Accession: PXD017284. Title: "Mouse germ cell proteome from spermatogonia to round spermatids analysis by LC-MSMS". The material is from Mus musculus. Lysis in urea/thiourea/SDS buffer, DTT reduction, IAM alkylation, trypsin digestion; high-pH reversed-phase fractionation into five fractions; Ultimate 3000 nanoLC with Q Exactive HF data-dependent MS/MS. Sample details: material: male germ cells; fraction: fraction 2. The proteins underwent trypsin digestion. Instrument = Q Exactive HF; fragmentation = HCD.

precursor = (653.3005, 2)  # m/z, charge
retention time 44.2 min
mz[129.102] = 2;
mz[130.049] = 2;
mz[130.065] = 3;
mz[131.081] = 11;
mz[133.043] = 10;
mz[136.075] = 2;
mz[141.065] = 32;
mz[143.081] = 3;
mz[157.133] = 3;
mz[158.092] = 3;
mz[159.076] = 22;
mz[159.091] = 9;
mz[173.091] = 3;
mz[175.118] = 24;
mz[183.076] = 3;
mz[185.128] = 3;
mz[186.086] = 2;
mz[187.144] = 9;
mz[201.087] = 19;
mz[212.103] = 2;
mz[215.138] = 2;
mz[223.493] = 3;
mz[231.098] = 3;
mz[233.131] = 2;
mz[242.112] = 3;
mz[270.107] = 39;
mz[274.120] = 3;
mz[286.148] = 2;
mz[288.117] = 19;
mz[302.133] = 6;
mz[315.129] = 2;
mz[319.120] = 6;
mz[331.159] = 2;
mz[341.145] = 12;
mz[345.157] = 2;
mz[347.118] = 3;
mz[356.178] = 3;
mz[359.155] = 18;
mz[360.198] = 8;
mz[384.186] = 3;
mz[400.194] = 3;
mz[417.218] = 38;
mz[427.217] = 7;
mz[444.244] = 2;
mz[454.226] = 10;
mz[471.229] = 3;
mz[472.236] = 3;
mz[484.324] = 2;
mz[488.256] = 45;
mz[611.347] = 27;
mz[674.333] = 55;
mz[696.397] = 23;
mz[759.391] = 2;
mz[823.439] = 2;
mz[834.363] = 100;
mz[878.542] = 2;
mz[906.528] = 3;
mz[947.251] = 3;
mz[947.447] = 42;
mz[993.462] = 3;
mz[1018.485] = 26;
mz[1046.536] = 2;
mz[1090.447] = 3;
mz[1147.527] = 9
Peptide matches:
  GTEALC(cam)WAGGQR (confidence 99%)
PTMs: carbamidomethylation on C6; Elemental formula: C54H84N18O18S; Monoisotopic mass: 1304.5932 Da; Backbone bonds with an ion: 9 of 11; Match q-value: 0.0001; Neutral mass: 1304.586 Da; Order taken from the database: G1-T2, G10-Q11
Marked peaks:
m/z 131.081: a2
m/z 133.043: immonium C(cam)
m/z 141.065: b2-H2O
m/z 157.133: int(AL-CO)
m/z 158.092: y1-NH3
m/z 159.076: b2
m/z 159.091: immonium W
m/z 173.091: int(EA-CO)
m/z 175.118: y1
m/z 183.076: int(EA-H2O)
m/z 185.128: int(AL)
m/z 186.086: int(GQ)
m/z 201.087: int(EA)
m/z 231.098: int(TE)
m/z 270.107: b3-H2O
m/z 274.120: int(LC(cam))
m/z 286.148: y2-NH3
m/z 288.117: b3
m/z 302.133: int(TEA)
m/z 319.120: int(C(cam)W-CO)
m/z 331.159: a4
m/z 341.145: b4-H2O
m/z 345.157: int(ALC(cam))
m/z 347.118: int(C(cam)W)
m/z 359.155: b4
m/z 360.198: y3
m/z 400.194: y4-NH3
m/z 417.218: y4
m/z 444.244: a5
m/z 454.226: b5-H2O
m/z 471.229: y5-NH3
m/z 472.236: b5
m/z 488.256: y5
m/z 674.333: y6
m/z 834.363: y7
m/z 947.447: y8
m/z 1018.485: y9
m/z 1147.527: y10